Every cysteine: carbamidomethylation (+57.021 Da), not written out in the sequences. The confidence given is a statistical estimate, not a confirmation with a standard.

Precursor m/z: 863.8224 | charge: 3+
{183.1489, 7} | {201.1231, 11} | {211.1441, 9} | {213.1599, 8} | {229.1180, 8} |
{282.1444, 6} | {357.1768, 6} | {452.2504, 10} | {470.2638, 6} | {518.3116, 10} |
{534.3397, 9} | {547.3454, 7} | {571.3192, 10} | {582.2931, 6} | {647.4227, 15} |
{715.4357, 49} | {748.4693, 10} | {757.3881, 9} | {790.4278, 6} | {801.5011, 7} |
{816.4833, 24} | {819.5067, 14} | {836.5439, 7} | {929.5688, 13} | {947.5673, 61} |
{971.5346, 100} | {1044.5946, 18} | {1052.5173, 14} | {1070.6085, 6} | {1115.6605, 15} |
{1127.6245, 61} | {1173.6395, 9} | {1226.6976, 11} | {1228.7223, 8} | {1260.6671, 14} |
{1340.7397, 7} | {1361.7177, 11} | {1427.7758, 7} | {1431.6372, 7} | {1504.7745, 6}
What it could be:
#1 VLLAHLTAQPALTSEDLTPATSIVK | very strong
Calculated monoisotopic mass: 2588.4425 Da
Share of listed intensity explained: 51%
Bond coverage: 15 of 24
Termini: one end was not made by the enzyme
Order not fixed by the main ion series: V1-L2, L3-H5, P10-A11, P19-A20, T21-K25
Assignments:
int SI	201.1231
b2	213.1599
int DL	229.1180
int PATS	357.1768
int PALTS	470.2638
b5	534.3397
y5	547.3454
b6	647.4227
y7	715.4357
b7	748.4693
b8-18	801.5011
y8	816.4833
b8	819.5067
y9	929.5688
b9	947.5673
y10	1044.5946
b11	1115.6605
y11	1173.6395
y12	1260.6671
y13	1361.7177

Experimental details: The biological material was derived from Ovis aries. The sample: strain: hair sheep. Proteolytic enzyme: trypsin. These spectra were measured on Q Exactive Plus.